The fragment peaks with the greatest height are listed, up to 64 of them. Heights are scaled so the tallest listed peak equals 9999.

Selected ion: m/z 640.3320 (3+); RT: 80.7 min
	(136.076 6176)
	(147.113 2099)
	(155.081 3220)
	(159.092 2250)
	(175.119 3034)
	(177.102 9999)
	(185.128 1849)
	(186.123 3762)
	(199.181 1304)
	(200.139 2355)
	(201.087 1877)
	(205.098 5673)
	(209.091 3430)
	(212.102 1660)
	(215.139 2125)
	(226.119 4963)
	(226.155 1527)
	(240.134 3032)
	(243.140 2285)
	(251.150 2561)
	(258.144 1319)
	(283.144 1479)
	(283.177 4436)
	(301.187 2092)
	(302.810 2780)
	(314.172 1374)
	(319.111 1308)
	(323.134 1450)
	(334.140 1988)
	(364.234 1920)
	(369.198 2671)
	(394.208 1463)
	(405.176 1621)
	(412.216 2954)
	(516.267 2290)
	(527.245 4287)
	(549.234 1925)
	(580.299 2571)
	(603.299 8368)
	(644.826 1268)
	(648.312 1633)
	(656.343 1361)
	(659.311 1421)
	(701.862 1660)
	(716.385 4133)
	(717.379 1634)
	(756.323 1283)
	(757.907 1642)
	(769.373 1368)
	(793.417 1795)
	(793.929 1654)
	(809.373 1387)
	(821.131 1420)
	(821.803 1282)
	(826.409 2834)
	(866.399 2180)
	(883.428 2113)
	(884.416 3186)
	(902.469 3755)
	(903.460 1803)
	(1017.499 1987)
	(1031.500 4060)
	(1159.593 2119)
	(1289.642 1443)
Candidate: GFEALIEKEWISFGHR
ID confidence: high, 99%
Lower-ranked matches: none in contention
Modifications: none; Theoretical neutral mass: 1917.9737 Da; Mass error: +0.2 ppm; Matched intensity: 37%; Bond coverage: 12 of 15; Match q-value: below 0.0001; Observed mass: 1917.974 Da; Residues whose order the peaks leave open: G1-F2, G14-H15
Peak assignments:
  159.092 Imm-W
  175.119 y1
  177.102 a2
  205.098 b2
  314.172 internal EAL
  334.140 b3
  369.198 y3
  405.176 b4
  516.267 y4
  580.299 y9²⁺
  603.299 y5
  644.826 y10²⁺
  716.385 y6
  757.907 y12²⁺
  793.417 y13²⁺
  902.469 y7
  1031.500 y8
  1159.593 y9

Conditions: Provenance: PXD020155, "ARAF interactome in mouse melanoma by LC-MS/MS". The sample analysed here came from Mus musculus. Sample conditions: strain: NRAS-mutated mouse melanoma cells; material: cultured melanoma cells; medium: HAM F-12 with 10% fetal bovine serum; extract: anti-ARAF immunoprecipitation, on-bead tryptic digest. The digest was prepared with trypsin. MS instrument: Q Exactive HF-X | fragmentation: HCD.